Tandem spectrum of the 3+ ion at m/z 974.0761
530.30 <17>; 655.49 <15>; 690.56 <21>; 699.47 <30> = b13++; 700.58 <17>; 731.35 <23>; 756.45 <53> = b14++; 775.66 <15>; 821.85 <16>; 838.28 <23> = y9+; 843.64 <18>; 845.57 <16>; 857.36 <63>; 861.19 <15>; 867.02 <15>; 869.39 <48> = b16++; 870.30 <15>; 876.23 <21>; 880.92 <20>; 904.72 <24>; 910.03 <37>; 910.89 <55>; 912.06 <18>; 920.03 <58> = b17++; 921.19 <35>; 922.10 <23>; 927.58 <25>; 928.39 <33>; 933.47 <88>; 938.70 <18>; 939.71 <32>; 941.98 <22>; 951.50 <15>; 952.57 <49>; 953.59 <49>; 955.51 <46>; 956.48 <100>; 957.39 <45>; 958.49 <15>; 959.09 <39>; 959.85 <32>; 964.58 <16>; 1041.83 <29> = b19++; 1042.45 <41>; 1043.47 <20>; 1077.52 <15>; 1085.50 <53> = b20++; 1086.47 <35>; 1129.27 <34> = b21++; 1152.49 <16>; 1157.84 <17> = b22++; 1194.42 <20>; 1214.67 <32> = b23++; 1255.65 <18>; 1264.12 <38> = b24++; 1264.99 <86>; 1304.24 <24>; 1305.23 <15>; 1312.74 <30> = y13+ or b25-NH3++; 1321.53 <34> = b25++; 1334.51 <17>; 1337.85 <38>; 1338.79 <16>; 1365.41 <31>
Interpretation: SDNSSHPQKDEGDNPETIMSSGNVNSSS, 90%
Mods: none | Elemental formula: C113H178N36O53S | Calculated mass: 2919.2061 Da | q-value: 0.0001 | From protein: Sphingosine 1-phosphate receptor 1 (S1PR1, P21453) | Taxon: Homo sapiens | Order taken from the database: S1-D13, P15-E16, I18-M19

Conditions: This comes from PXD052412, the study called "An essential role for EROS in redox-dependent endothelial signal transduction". Sample organism: Homo sapiens. Recorded for this sample: strain: HUVEC; material: cells. Protease used: trypsin. Fragmentation was carried out by CID, with LTQ Orbitrap Elite as the instrument. Fragments were measured at unit resolution, so match them within 0.5 m/z.